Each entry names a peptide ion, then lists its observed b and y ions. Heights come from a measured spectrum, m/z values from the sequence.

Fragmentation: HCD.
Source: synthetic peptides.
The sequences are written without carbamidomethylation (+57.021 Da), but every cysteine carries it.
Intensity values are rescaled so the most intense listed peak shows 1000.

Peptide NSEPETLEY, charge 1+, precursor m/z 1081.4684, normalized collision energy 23
202.082 26 = b2+; 311.124 9 = y2+; 331.125 45 = b3+; 424.208 6 = y3+; 428.178 11 = b4+; 525.255 25 = y4+; 557.220 63 = b5+; 658.268 117 = b6+
751.351 1000 = y6+; 771.352 438 = b7+; 880.393 62 = y7+; 900.395 346 = b8+; 967.425 14 = y8+

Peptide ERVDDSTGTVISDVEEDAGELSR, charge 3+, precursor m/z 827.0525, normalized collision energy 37
175.119 780 = y1+; 262.151 331 = y2+; 375.235 455 = y3+; 402.180 62 = b7++; 481.215 137 = b9++; 500.246 227 = b4+; 504.278 143 = y4+; 561.299 464 = y5+
615.273 458 = b5+; 632.336 1000 = y6+; 702.305 186 = b6+; 747.363 423 = y7+; 803.353 113 = b7+; 860.374 233 = b8+; 876.406 564 = y8+; 961.422 612 = b9+
988.440 137 = b19++; 1005.448 722 = y9+; 1060.491 657 = b10+; 1104.517 314 = y10+; 1109.503 93 = b21++; 1173.575 162 = b11+; 1219.544 221 = y11+; 1306.576 523 = y12+
1375.634 316 = b13+; 1419.660 366 = y13+; 1518.728 91 = y14+

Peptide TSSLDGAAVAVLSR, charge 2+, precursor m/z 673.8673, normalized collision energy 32
175.119 60 = y1+; 189.087 160 = b2+; 262.151 83 = y2+; 276.119 141 = b3+; 375.235 167 = y3+; 389.203 23 = b4+; 474.303 124 = y4+; 504.230 58 = b5+
545.341 414 = y5+; 632.289 22 = b7+; 644.409 412 = y6+; 703.326 16 = b8+; 715.446 635 = y7+; 786.483 219 = y8+; 802.394 11 = b9+; 843.505 780 = y9+
873.431 9 = b10+; 958.532 1000 = y10+; 1071.616 198 = y11+; 1158.648 198 = y12+; 1245.680 17 = y13+

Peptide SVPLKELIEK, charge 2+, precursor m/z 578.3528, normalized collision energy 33
147.113 201 = y1+; 187.108 100 = b2+; 276.155 37 = y2+; 380.234 21 = y6++; 389.239 37 = y3+; 436.776 26 = y7++; 485.303 1000 = y8++; 502.324 32 = y4+
534.837 20 = y9++; 631.366 88 = y5+; 759.461 253 = y6+; 872.545 117 = y7+; 969.598 391 = y8+

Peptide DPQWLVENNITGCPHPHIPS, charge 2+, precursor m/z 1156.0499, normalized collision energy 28
341.146 394 = b3+; 527.225 676 = b4+; 550.298 469 = y5+; 640.309 1000 = b5+; 739.377 590 = b6+; 784.410 363 = y7+; 868.420 232 = b7+; 944.441 187 = y8+
985.981 208 = y17++; 998.460 465 = b17++; 1001.462 398 = y9+; 1050.010 214 = y18++; 1055.002 668 = b18++; 1098.536 828 = y19++; 1102.510 612 = y10+; 1103.529 311 = b19++
1209.590 217 = b10+; 1329.637 144 = y12+; 1443.680 231 = y13+

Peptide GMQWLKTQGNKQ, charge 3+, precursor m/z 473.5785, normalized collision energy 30
147.076 1000 = y1+; 189.069 411 = b2+; 195.111 28 = y3++; 275.171 193 = y2+; 317.128 280 = b3+; 338.175 79 = y6++; 389.214 45 = y3+; 402.222 509 = y7++
446.236 323 = y4+; 458.764 683 = y8++; 503.207 47 = b4+; 551.804 968 = y9++; 574.294 89 = y5+; 615.833 407 = y10++; 675.342 462 = y6+; 803.437 346 = y7+
916.521 177 = y8+

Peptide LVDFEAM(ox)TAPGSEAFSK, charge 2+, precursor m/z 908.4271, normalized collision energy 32
147.113 38 = y1+; 213.160 140 = b2+; 234.145 115 = y2+; 328.187 318 = b3+; 381.213 94 = y3+; 411.703 8 = y8++; 452.250 122 = y4+; 475.255 36 = b4+
581.293 49 = y5+; 604.298 48 = b5+; 668.325 42 = y6+; 675.335 42 = b6+; 725.346 59 = y7+; 822.399 1000 = y8+; 893.436 225 = y9+; 923.418 8 = b8+
994.484 211 = y10+; 1141.519 96 = y11+; 1212.557 137 = y12+; 1341.599 60 = y13+; 1488.667 18 = y14+; 1603.694 29 = y15+

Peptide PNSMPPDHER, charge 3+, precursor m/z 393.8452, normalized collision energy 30
175.119 384 = y1+; 212.103 135 = b2+; 221.114 142 = y3++; 299.135 215 = b3+; 304.162 113 = y2+; 327.154 274 = y5++; 375.680 1000 = y6++; 430.175 88 = b4+
441.220 522 = y3+; 556.247 229 = y4+; 653.300 786 = y5+; 750.353 796 = y6+

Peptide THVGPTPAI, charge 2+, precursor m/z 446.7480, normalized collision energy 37
132.102 619 = y1+; 239.114 1000 = b2+; 300.192 274 = y3+; 338.182 856 = b3+; 395.204 262 = b4+; 593.304 272 = b6+